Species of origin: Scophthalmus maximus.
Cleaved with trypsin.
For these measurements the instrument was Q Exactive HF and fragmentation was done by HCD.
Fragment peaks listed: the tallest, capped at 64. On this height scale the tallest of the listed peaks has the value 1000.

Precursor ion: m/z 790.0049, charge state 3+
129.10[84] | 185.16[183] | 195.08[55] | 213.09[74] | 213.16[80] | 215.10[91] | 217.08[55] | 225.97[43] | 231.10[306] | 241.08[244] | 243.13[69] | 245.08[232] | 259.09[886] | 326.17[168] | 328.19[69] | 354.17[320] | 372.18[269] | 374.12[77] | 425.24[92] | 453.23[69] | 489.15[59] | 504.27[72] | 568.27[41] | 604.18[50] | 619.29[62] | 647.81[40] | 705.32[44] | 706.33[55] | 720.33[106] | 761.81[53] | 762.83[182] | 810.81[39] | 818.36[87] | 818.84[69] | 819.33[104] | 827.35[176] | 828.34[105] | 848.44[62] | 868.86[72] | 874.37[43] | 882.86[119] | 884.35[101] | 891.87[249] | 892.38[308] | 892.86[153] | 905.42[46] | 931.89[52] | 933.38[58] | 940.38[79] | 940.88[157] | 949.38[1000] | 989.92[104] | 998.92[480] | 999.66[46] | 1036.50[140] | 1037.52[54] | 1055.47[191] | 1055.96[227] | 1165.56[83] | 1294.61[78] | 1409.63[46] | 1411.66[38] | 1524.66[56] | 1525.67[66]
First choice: EEIVDEEDDEESTKTDKDEL
Estimated probability: 0.99
Modified residues: none
Monoisotopic mass: 2366.9973 Da
Cleavages seen: 14 of 19
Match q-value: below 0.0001
Fragment matches:
mz,ion
504.27,y4+
619.29,y5+
720.33,y6+
848.44,y7+
1036.50,y9+
1165.56,y10+
1294.61,y11+
647.81,y11++
1409.63,y12+
705.32,y12++
1524.66,y13+
762.83,y13++
827.35,y14++
891.87,y15++
949.38,y16++
998.92,y17++
1055.47,y18++
259.09,b2+
372.18,b3+
243.13,y2-H2O+
818.36,y14-H2O++
818.84,y14-NH3++
882.86,y15-H2O++
940.38,y16-H2O++
940.88,y16-NH3++
989.92,y17-H2O++
241.08,b2-H2O+
354.17,b3-H2O+
453.23,b4-H2O+
568.27,b5-H2O+
231.10,a2+
185.16,internal-IV-CO
213.16,internal-IV
215.10,internal-VD
217.08,internal-ES
245.08,internal-DE
328.19,internal-IVD
374.12,internal-DEE
489.15,internal-DEED
892.38,y15++ M+1
1525.67,y13+ M+1